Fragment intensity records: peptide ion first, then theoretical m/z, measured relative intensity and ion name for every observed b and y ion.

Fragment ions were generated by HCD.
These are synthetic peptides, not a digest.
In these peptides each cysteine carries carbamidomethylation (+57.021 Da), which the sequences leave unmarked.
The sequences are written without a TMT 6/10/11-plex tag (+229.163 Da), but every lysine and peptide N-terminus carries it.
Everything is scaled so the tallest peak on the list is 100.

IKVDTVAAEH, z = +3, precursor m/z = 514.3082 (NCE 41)
• [156.077,100] (y1)
• [285.119,6] (y2)
• [343.254,5] (b1)
• [350.760,5] (b2++)
• [356.156,4] (y3)
• [400.294,4] (b3++)
• [427.194,2] (y4)
• [457.807,77] (b4++)
• [508.331,57] (b5++)
• [557.865,59] (b6++)
• [593.384,62] (b7++)
• [628.903,18] (b8++)
• [693.424,6] (b9++)
• [914.608,1] (b4)
• [1015.655,2] (b5)
• [1114.724,1] (b6)

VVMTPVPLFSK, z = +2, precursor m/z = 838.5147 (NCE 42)
• [329.239,100] (b1)
• [376.276,23] (y1)
• [428.307,76] (b2)
• [463.308,29] (y2)
• [559.348,45] (b3)
• [610.376,22] (y3)
• [660.395,29] (b4)
• [723.460,4] (y4)
• [757.448,1] (b5)
• [820.513,51] (y5)
• [856.516,8] (b6)
• [919.581,3] (y6)
• [1016.634,9] (y7)
• [1117.682,2] (y8)
• [1248.722,1] (y9)

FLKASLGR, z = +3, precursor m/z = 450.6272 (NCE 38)
• [175.119,71] (y1)
• [232.140,9] (y2)
• [345.224,6] (y3)
• [377.239,27] (b1)
• [424.294,37] (b3++)
• [430.779,17] (y6++)
• [432.257,12] (y4)
• [459.812,40] (b4++)
• [487.321,44] (y7++)
• [490.323,15] (b2)
• [503.328,100] (b5++)
• [559.871,30] (b6++)
• [588.381,57] (b7++)
• [860.552,3] (y6)

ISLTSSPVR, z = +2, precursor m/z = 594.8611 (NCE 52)
• [175.119,100] (y1)
• [274.187,2] (y2)
• [343.254,48] (b1)
• [371.240,19] (y3)
• [430.286,71] (b2)
• [458.272,6] (y4)
• [543.370,35] (b3)
• [545.304,5] (y5)
• [644.418,20] (b4)
• [646.352,3] (y6)
• [731.450,9] (b5)
• [759.436,2] (y7)
• [818.482,4] (b6)
• [846.468,4] (y8)
• [1014.603,1] (b8)

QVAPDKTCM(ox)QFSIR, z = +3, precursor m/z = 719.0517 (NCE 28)
• [175.119,31] (y1)
• [358.229,31] (b1)
• [457.297,23] (b2)
• [528.334,23] (b3)
• [549.340,8] (b6++)
• [599.863,8] (b7++)
• [650.362,8] (y5)
• [679.879,8] (b8++)
• [708.370,100] (y9++)
• [740.414,62] (b5)
• [814.410,15] (y11++)
• [817.426,8] (b10++)
• [899.463,15] (y13++)
• [991.018,8] (b13++)